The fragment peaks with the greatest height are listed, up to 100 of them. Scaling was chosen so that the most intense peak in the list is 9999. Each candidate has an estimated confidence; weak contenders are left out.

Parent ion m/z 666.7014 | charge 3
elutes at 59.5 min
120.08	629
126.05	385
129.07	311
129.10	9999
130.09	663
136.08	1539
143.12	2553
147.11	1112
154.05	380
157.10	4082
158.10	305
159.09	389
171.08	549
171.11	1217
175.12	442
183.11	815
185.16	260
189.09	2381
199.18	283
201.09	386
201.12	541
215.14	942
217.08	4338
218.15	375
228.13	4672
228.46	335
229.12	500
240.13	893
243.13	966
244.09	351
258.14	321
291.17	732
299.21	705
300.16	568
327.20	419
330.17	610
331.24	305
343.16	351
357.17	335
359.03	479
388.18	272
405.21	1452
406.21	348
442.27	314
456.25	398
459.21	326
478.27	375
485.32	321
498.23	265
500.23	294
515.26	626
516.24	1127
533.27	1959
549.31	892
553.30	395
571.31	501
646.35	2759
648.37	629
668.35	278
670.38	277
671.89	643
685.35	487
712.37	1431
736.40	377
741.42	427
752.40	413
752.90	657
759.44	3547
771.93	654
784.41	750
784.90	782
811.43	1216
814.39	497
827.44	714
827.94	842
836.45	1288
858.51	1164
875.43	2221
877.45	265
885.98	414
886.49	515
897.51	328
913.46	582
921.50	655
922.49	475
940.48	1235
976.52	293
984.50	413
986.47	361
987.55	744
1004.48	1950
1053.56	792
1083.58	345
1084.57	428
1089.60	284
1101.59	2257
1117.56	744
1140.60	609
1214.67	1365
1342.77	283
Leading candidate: GVAVEAEKINEVLIQNGSK, 0.99
Modified residues: none
Theoretical neutral mass: 1997.0793 Da
Precursor mass error: +1.5 ppm
Explained intensity: 59%
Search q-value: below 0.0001
From protein: DNA polymerase theta (POLQ, O75417)
Residues: 1160-1178
Protein's organism: Homo sapiens
Neutral mass: 1997.082 Da
Order not shown by the fragments: G1-V2, G17-S18
Marked peaks: [(129.10, "a2"), (130.09, "y1-NH3"), (143.12, "int VA-CO"), (147.11, "y1"), (157.10, "b2"), (158.10, "b2 13C"), (171.11, "int VA"), (201.09, "int EA"), (201.12, "int VE-CO"), (228.13, "b3"), (229.12, "int VE"), (240.13, "int EK-H2O"), (244.09, "int NE"), (258.14, "int EK"), (291.17, "y3"), (299.21, "a4"), (300.16, "int AVE"), (327.20, "b4"), (343.16, "int NEV"), (357.17, "int INE"), (388.18, "y4-NH3"), (405.21, "y4"), (456.25, "b5"), (515.26, "y5-H2O"), (516.24, "y5-NH3"), (533.27, "y5"), (646.35, "y6"), (671.89, "y12++"), (736.40, "y13++"), (759.44, "y7"), (771.93, "y14++"), (827.44, "y15-H2O++"), (827.94, "y15-NH3++"), (836.45, "y15++"), (858.51, "y8"), (885.98, "y16++"), (886.49, "y16++ 13C"), (921.50, "y17++"), (987.55, "y9"), (1083.58, "y10-H2O"), (1084.57, "y10-NH3"), (1101.59, "y10"), (1140.60, "b11"), (1214.67, "y11"), (1342.77, "y12")]
Looks chimeric with: SEIEYYAM[+15.9949]LAK [z=2] - b2 217.08, y2 218.15, y3 331.24, b4 459.21, y4 478.27, y5 549.31, y6 712.37, y7 875.43, y8 1004.48, y9 1117.56

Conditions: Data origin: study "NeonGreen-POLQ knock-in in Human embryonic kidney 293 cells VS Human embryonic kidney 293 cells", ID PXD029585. The sample was sourced from Homo sapiens. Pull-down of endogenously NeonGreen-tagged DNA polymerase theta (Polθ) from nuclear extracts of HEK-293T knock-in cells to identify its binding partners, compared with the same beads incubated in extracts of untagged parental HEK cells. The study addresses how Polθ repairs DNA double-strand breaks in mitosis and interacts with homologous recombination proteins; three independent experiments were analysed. Sample details: strain: HEK-293T; material: nuclear extract; extract: mNeonGreen-Trap immunoprecipitation. Proteolysis: trypsin. The spectra come from Orbitrap Exploris 480, and fragmentation was by HCD.